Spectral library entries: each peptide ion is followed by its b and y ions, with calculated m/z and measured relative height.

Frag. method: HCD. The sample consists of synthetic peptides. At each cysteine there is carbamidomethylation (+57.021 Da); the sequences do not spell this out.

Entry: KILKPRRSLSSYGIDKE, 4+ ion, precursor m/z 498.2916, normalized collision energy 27
148.06 = 73 = y1
242.19 = 5 = b2
276.16 = 12 = y2
391.18 = 5 = y3
477.29 = 5 = b12³⁺
496.30 = 12 = b13³⁺
504.27 = 4 = y4
533.99 = 5 = b14³⁺
561.29 = 10 = y5
572.34 = 55 = b15³⁺
583.66 = 69 = y15³⁺
621.35 = 100 = y16³⁺
743.95 = 22 = b13²⁺
800.49 = 6 = b14²⁺
858.00 = 23 = b15²⁺

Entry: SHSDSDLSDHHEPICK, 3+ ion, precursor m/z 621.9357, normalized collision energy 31
147.11 = 23 = y1
225.10 = 100 = b2
307.14 = 43 = y2
312.13 = 8 = b3
392.19 = 17 = y6²⁺
460.72 = 26 = y7²⁺
517.28 = 40 = y4
541.21 = 3 = b10²⁺
561.75 = 3 = y9²⁺
609.74 = 7 = b11²⁺
618.30 = 17 = y10²⁺
629.22 = 8 = b6
646.32 = 10 = y5
674.26 = 16 = b12²⁺
719.33 = 17 = y12²⁺
722.79 = 3 = b13²⁺
776.84 = 13 = y13²⁺
779.33 = 14 = b14²⁺
783.38 = 13 = y6
820.35 = 84 = y14²⁺
859.35 = 9 = b15²⁺
944.36 = 13 = b9
1081.42 = 4 = b10

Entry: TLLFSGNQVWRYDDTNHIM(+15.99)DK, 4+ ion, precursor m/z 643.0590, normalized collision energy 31
147.11 = 12 = y1
215.14 = 100 = b2
262.14 = 5 = y2
328.22 = 17 = b3
330.16 = 4 = y5²⁺
409.18 = 19 = y3
437.71 = 7 = y7²⁺
495.22 = 3 = y8²⁺
522.26 = 12 = y4
650.96 = 2 = y15³⁺
659.32 = 8 = y5
669.97 = 10 = y16³⁺
698.98 = 22 = y17³⁺
712.32 = 8 = y11²⁺
721.02 = 1 = b18³⁺
748.00 = 14 = y18³⁺
773.36 = 16 = y6
785.70 = 3 = y19³⁺
790.90 = 2 = b13²⁺
805.36 = 18 = y12²⁺
823.39 = 6 = y20³⁺
854.89 = 15 = y13²⁺
874.41 = 9 = y7
918.92 = 7 = y14²⁺
975.94 = 6 = y15²⁺
989.44 = 6 = y8
1004.45 = 22 = y16²⁺
1047.97 = 42 = y17²⁺
1081.03 = 2 = b18²⁺
1121.50 = 8 = y18²⁺
1267.53 = 2 = y10

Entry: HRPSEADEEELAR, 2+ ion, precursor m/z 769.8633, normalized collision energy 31
175.12 = 24 = y1
294.17 = 40 = b2
359.24 = 11 = y3
488.28 = 10 = y4
590.75 = 17 = b10²⁺
617.33 = 6 = y5
647.29 = 5 = b11²⁺
701.33 = 6 = y12²⁺
746.37 = 29 = y6
793.36 = 22 = b7
922.40 = 5 = b8
932.43 = 6 = y8
1180.49 = 10 = b10
1245.56 = 100 = y11
1364.61 = 11 = b12

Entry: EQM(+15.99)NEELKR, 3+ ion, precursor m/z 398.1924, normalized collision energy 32
175.12 = 100 = y1
208.65 = 24 = y3²⁺
303.21 = 52 = y2
337.70 = 13 = y5²⁺
394.72 = 23 = y6²⁺
416.30 = 50 = y3
468.23 = 22 = y7²⁺
545.34 = 49 = y4
674.38 = 16 = y5
788.43 = 22 = y6

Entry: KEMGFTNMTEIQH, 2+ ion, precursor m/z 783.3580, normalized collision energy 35
156.08 = 100 = y1
258.14 = 4 = b2
284.14 = 6 = y2
389.19 = 3 = b3
397.22 = 6 = y3
526.26 = 2 = y4
593.28 = 3 = b5
627.31 = 5 = y5
694.32 = 3 = b6
872.39 = 3 = y7
939.41 = 3 = b8
973.44 = 4 = y8
1169.50 = 6 = b10
1177.53 = 3 = y10

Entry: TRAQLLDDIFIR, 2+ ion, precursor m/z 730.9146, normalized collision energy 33
175.12 = 46 = y1
258.16 = 11 = b2
288.20 = 4 = y2
329.19 = 8 = b3
342.21 = 1 = b6²⁺
435.27 = 8 = y3
457.24 = 8 = b8²⁺
457.25 = 8 = b4
513.78 = 2 = b9²⁺
548.36 = 100 = y4
570.34 = 4 = b5
587.32 = 1 = b10²⁺
663.38 = 52 = y5
680.39 = 7 = y11²⁺
683.42 = 5 = b6
778.41 = 14 = y6
798.45 = 45 = b7
891.49 = 17 = y7
913.47 = 85 = b8
1004.58 = 13 = y8
1026.56 = 16 = b9
1132.64 = 6 = y9
1173.63 = 17 = b10
1203.67 = 23 = y10
1286.71 = 10 = b11